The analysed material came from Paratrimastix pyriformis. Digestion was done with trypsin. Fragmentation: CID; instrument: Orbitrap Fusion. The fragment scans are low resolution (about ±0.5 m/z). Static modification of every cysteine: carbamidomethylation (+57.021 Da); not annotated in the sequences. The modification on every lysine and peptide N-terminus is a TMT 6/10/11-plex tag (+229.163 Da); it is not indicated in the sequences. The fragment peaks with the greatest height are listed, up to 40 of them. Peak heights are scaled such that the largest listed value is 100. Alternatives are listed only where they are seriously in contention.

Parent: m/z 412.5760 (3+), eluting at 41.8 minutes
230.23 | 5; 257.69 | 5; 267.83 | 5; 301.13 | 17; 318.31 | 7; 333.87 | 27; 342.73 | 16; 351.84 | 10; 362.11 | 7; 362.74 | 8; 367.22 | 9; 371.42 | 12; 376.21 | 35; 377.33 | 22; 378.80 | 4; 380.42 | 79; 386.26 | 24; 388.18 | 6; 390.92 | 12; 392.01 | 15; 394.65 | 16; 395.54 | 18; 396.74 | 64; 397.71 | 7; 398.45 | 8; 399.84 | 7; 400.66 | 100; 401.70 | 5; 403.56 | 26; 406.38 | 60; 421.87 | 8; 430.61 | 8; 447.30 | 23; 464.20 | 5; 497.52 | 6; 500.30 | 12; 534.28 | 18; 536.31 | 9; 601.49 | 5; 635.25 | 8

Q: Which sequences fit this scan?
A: HFSTSAK (99%)

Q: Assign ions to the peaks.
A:
  257.69 b2²⁺
  267.83 y3²⁺
  301.13 b3²⁺
  318.31 y4²⁺
  342.73 b4-H2O²⁺
  351.84 b4²⁺
  367.22 b1
  376.21 y1
  386.26 b5-H2O²⁺
  395.54 b5²⁺
  430.61 b6²⁺
  447.30 y2
  534.28 y3
  601.49 b3
  635.25 y4

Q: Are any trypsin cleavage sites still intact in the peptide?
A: There are none.

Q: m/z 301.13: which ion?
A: Peak at m/z 301.13, assigned b3²⁺: the first 3 residues (HFS), charge 2+.

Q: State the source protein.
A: Ras-related protein Rab-21 (PAPYR_3603, A0ABQ8UM07), residues 142 to 148.

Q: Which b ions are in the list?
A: b1, b2, b3, b4, b5 and b6.